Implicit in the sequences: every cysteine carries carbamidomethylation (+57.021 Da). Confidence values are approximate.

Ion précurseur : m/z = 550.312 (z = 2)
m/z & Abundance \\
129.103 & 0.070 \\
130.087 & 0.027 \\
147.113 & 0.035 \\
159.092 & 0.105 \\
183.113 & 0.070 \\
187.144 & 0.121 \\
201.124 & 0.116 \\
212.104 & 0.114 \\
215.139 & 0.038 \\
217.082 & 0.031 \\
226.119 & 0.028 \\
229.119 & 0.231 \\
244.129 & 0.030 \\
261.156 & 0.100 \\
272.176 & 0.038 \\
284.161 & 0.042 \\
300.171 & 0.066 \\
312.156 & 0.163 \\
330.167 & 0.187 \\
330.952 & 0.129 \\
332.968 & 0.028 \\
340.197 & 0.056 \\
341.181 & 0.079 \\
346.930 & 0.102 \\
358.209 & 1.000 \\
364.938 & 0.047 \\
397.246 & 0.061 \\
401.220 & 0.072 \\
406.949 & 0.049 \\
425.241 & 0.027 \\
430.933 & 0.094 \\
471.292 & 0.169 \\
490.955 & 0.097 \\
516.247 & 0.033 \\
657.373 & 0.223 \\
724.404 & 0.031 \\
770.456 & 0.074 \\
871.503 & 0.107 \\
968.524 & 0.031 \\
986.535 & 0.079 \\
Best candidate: LDTLWIPNK
How sure: 0.99
Chemical formula: C52H82N12O14 | Calculated monoisotopic mass: 1098.6073 Da | Matched intensity: 82% | Bonds covered: 8 of 8 | Observed mass: 1098.609 Da
Annotated peaks:
  129.10 y1-H2O
  130.09 y1-NH3
  147.11 y1
  159.09 imm W
  187.14 int TL-CO
  201.12 a2
  212.10 int PN
  215.14 int TL
  217.08 int DT
  229.12 b2
  244.13 y2-NH3
  261.16 y2
  272.18 int LW-CO
  300.17 int LW
  312.16 b3-H2O
  330.17 b3
  340.20 y3-H2O
  341.18 y3-NH3
  358.21 y3
  401.22 int TLW
  425.24 b4-H2O
  471.29 y4
  516.25 int DTLW
  657.37 y5
  724.40 b6-H2O
  770.46 y6
  871.50 y7
  968.52 y8-H2O
  986.54 y8

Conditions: Organism of origin: Homo sapiens. Proteins were subjected to digestion with trypsin. Ions fragmented via HCD.